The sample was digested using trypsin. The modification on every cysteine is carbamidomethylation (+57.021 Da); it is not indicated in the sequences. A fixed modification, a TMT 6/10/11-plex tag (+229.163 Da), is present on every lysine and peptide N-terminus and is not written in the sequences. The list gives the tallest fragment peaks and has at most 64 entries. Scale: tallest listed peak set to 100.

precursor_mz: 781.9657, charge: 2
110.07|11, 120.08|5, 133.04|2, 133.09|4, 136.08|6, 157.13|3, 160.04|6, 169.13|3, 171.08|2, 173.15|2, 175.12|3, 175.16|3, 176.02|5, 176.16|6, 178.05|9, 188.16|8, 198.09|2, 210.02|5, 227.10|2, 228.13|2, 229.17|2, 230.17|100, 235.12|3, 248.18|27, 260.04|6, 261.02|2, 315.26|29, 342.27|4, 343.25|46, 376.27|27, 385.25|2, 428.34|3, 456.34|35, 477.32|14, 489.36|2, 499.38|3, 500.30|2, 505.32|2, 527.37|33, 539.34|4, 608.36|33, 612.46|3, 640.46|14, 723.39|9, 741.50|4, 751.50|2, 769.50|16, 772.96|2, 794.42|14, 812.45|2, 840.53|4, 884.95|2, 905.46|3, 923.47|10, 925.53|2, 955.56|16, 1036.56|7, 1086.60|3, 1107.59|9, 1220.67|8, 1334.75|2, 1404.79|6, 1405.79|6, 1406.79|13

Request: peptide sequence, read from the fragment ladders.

Precursor record: m/z 781.9657 | charge 2+ | neutral mass 1561.917 Da.

y-ion ladder, read starting at the C-terminus, from H2O plus a proton (19.018):
y1 376.27: +357.25 = K(+229.16)
y2 477.32: +101.05 = T
y3 608.36: +131.04 = M
y4 723.39: +115.03 = D
y5 794.42: +71.03 = A
y6 923.47: +129.05 = E
y7 1036.56: +113.09 = L/I
y8 1107.59: +71.03 = A
y9 1220.67: +113.08 = L/I
Beyond the last y ion, up to the whole peptide (MH+): 342.25 = L/I with the terminal +229.16

b ions: N-terminus first, starting mass one proton (1.007):
b1 343.25: +342.24 = L/I with the terminal +229.16
b2 456.34: +113.09 = L/I
b3 527.37: +71.03 = A
b4 640.46: +113.09 = L/I
b5 769.50: +129.04 = E
b6 840.53: +71.03 = A
b7 955.56: +115.03 = D
b8 1086.60: +131.04 = M
How far from the last b ion to MH+ minus water? 458.31 = a gap that may be K(+229.16) + T (this step gives no order)

Answer: the peptide is ILALEADMTK, with calculated mass 1561.916 Da. The masses do not tell L from I, so that choice is not read from the ladders.

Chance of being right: 99%
What each peak is: intact tag 230.17, a1 315.26, b1 343.25, y1 376.27, a2 428.34, b2 456.34, y2 477.32, a3 499.38, b3 527.37, y3 608.36, a4 612.46, b4 640.46, y4 723.39, a5 741.50, b5 769.50, p-H2O^2+ 772.96, y5 794.42, b6 840.53, y6-H2O 905.46, y6 923.47, b7 955.56, y7 1036.56, b8 1086.60, y8 1107.59, y9 1220.67